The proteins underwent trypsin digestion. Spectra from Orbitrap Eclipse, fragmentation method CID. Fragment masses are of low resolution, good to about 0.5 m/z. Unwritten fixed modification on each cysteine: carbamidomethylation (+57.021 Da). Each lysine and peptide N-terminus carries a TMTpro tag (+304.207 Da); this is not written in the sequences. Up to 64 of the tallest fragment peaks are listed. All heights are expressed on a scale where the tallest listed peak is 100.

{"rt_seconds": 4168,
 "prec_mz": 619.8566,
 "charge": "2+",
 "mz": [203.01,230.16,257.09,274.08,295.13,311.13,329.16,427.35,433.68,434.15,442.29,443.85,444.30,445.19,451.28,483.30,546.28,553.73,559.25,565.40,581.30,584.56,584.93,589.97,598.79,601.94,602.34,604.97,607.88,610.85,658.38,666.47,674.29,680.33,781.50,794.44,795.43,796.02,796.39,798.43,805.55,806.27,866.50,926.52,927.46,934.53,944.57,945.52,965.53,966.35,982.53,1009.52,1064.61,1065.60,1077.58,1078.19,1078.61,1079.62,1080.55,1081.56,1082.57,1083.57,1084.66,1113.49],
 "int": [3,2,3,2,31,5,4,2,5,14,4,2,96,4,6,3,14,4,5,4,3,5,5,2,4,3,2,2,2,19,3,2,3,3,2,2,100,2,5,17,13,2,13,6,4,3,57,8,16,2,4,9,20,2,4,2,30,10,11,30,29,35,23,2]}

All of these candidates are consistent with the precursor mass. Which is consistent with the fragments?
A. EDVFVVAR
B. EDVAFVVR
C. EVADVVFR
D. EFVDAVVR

(D)

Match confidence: 99%
Marked peaks: y4 (444.30), y5 (559.25), y6 (658.38), y7 (805.55), b1 (434.15), b2 (581.30), b3 (680.33), b4 (795.43), b5 (866.50), b6 (965.53), b7 (1064.61), y2-NH3 (257.09), p-H2O^2 (610.85), y4+i (445.19), b6+i (966.35), b7+i (1065.60)